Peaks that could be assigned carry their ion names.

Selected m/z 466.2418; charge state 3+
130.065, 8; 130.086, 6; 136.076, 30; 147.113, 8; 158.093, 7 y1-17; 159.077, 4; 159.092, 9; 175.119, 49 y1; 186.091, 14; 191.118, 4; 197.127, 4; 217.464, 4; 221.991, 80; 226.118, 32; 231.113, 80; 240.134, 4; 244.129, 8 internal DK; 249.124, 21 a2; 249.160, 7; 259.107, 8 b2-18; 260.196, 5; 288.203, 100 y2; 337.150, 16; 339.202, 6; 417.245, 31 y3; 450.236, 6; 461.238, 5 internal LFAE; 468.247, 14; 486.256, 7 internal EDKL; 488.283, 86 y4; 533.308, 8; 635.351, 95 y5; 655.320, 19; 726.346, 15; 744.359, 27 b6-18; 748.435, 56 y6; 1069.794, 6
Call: EFEDKLFAEIR (99%)
Modified residues: none
Theoretical neutral mass: 1395.7034 Da
Precursor mass error: +0.1 ppm
Explained intensity: 56%
Cleavages seen: 6 of 10
Protein match: Prolyl endopeptidase (KK1_008197, A0A151U831)
Location: 111-121
Taxon: Cajanus cajan
Precursor neutral mass: 1395.704 Da

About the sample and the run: Origin (species): Cajanus cajan. Experimental condition: material: leaf. The protein sample was treated with trypsin for digestion. Acquired on Q Exactive HF.